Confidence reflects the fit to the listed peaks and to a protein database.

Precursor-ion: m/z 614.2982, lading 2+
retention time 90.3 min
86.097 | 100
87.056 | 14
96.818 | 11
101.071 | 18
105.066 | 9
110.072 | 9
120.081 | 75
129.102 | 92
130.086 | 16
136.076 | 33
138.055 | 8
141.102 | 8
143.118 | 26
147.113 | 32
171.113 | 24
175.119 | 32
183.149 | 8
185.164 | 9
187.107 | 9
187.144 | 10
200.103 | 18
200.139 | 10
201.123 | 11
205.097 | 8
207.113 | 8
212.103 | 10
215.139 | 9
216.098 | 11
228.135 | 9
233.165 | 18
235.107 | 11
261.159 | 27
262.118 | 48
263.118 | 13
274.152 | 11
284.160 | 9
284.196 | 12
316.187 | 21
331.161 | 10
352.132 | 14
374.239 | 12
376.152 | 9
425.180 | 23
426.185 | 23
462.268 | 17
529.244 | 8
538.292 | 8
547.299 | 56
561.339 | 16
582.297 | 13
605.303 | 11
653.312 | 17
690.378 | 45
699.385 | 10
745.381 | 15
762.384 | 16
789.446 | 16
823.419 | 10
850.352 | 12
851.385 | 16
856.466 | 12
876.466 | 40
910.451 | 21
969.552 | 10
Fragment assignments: 86.097 imm L/I | 129.102 y(1)-H2O | 130.086 y(1)-NH3 | 136.076 imm Y | 143.118 a(2) | 147.113 y(1) | 171.113 b(2) | 529.244 y(9)²⁺ | 538.292 y(4) | 582.297 p-CH4SO²⁺ | 653.312 y(5) | 823.419 y(7) | 910.451 y(8)
Best candidate: VAM[Oxidation]SGLN[Deamidated]DLYK
Est. probability: 0.80
Not ruled out: another sequence or form (0.20)
Observed mass: 1226.582 Da

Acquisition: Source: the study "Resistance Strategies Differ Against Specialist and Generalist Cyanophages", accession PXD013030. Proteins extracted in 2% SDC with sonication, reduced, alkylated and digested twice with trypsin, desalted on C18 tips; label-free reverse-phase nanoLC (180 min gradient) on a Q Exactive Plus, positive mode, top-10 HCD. Experimental condition: organism: Synechococcus; treatment: cyanophage infection. Digestion of the proteins employed trypsin. Which fragmentation method? HCD.